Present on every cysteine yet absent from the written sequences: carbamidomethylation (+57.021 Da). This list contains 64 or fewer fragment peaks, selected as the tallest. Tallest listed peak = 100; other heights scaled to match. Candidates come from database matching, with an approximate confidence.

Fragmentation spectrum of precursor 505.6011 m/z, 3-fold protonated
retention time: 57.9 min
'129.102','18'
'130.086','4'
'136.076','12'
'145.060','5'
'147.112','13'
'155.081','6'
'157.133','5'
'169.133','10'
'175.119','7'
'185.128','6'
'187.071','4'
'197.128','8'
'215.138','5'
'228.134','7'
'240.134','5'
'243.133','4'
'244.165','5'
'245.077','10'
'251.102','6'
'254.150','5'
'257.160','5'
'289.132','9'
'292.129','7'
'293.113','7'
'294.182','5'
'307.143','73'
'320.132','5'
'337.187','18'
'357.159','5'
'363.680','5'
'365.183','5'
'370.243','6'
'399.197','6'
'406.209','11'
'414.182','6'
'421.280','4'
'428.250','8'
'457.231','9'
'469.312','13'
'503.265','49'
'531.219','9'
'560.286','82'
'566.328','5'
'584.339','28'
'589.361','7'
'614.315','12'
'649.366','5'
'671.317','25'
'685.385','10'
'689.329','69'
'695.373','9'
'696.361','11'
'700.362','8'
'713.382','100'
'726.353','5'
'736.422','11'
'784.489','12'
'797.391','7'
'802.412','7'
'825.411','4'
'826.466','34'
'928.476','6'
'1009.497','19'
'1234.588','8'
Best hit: KQLVDEIEGPVCK
Assignment confidence: 99%
Residues the ladder does not order: K1-Q2
Interpreted peaks:
'129.102','18' (y1-H2O+)
'130.086','4' (y1-NH3+)
'136.076','12' (?)
'145.060','5' (?)
'147.112','13' (y1+)
'155.081','6' (int GP)
'157.133','5' (?)
'169.133','10' (int PV-CO)
'175.119','7' (?)
'185.128','6' (?)
'187.071','4' (int EG)
'197.128','8' (int PV)
'215.138','5' (int EI-CO)
'228.134','7' (?)
'240.134','5' (b2-NH3+)
'243.133','4' (int EI)
'244.165','5' (?)
'245.077','10' (int DE)
'251.102','6' (?)
'254.150','5' (int GPV)
'257.160','5' (b2+)
'289.132','9' (y2-H2O+)
'292.129','7' (?)
'293.113','7' (?)
'294.182','5' (?)
'307.143','73' (y2+)
'320.132','5' (?)
'337.187','18' (?)
'357.159','5' (int PVC)
'363.680','5' (?)
'365.183','5' (?)
'370.243','6' (b3+)
'399.197','6' (?)
'406.209','11' (y3+)
'414.182','6' (int GPVC)
'421.280','4' (?)
'428.250','8' (?)
'457.231','9' (int LVDE)
'469.312','13' (b4+)
'503.265','49' (y4+)
'531.219','9' (?)
'560.286','82' (y5+)
'566.328','5' (b5-H2O+)
'584.339','28' (b5+)
'589.361','7' (?)
'614.315','12' (?)
'649.366','5' (?)
'671.317','25' (y6-H2O+)
'685.385','10' (a6+)
'689.329','69' (y6+)
'695.373','9' (b6-H2O+)
'696.361','11' (b6-NH3+)
'700.362','8' (?)
'713.382','100' (b6+)
'726.353','5' (?)
'736.422','11' (?)
'784.489','12' (?)
'797.391','7' (?)
'802.412','7' (y7+)
'825.411','4' (?)
'826.466','34' (b7+)
'928.476','6' (?)
'1009.497','19' (?)
'1234.588','8' (?)

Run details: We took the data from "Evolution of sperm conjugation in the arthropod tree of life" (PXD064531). Protein digestion was performed with trypsin. Mass spectrometer used: Orbitrap Fusion Lumos.